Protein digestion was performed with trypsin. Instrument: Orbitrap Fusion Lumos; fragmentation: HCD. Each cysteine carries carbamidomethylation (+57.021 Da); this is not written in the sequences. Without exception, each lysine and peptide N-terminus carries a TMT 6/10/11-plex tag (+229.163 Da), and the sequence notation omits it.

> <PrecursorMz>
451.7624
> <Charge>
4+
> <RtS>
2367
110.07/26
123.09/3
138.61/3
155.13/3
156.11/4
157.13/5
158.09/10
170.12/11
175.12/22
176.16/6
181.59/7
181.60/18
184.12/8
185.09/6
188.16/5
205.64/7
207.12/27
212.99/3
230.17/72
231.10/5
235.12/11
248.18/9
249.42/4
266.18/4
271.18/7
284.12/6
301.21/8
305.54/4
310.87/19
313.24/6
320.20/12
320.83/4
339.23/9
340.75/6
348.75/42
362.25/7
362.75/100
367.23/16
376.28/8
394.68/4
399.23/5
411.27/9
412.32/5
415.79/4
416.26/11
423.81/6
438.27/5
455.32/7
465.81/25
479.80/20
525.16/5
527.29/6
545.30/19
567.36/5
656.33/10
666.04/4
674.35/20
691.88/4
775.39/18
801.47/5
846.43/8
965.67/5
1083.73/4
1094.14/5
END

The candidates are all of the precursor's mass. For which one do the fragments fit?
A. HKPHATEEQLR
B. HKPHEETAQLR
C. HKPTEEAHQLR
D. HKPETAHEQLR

A: HKPHATEEQLR. The b and y ion matches total 12 for A, 9 for B, 6 for C and 7 for D.

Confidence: secure
Fragment assignments: 110.07 (immonium H), 158.09 (y1-NH3+), 175.12 (y1+), 184.12 (b1++), 207.12 (int(PH-CO)), 230.17 (intact tag), 231.10 (int(TE)), 235.12 (int(PH)), 271.18 (y2-NH3+), 320.20 (b4+++), 339.23 (a1+), 362.75 (b2++), 367.23 (b1+), 399.23 (y3-NH3+), 411.27 (b3++), 416.26 (y3+), 455.32 (int(KP)), 479.80 (b4++), 527.29 (y4-H2O+), 545.30 (y4+), 656.33 (y5-H2O+), 674.35 (y5+), 775.39 (y6+), 846.43 (y7+)